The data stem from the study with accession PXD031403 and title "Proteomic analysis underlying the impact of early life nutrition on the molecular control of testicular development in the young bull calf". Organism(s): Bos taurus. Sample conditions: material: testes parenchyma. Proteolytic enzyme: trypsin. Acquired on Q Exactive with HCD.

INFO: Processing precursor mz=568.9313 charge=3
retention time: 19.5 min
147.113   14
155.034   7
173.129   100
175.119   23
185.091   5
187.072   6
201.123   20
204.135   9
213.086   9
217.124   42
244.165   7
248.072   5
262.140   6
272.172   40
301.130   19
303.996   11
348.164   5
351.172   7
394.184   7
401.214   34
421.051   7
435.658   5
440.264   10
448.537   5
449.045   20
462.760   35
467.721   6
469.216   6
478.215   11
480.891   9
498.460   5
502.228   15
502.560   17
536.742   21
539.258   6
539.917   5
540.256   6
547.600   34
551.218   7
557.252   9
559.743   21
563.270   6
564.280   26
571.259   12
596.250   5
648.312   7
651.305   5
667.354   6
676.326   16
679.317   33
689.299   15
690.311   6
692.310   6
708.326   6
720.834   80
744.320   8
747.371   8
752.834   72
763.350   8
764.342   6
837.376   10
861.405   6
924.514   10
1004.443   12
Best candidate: SIM(+15.99)GEREGQHYPER
Conf.: firm
Not ruled out: none
Modifications: oxidation on M3 | Chemical formula: C70H109N23O25S | Calculated monoisotopic mass: 1703.7686 Da | Precursor mass error: +2.1 ppm | Matched intensity: 51% | Backbone bonds with an ion: 7 of 13 | Source protein: Scaffold attachment factor B (SAFB, A0AAF6DM79)
Fragment matches: 175.119 is y1; 401.214 is y3; 564.280 is y4; 351.172 is y5^2; 679.317 is y11^2; 752.834 is y12^2; 502.228 is y12^3; 539.917 is y13^3; 201.123 is b2; 1004.443 is b9; 571.259 is b10^2; 720.834 is y12-CH4SO^2; 744.320 is y12-NH3^2; 692.310 is b12-H2O^2; 173.129 is a2; 547.600 is prec-CH4SO^3; 502.560 is y12^3 iso1; 540.256 is y13^3 iso1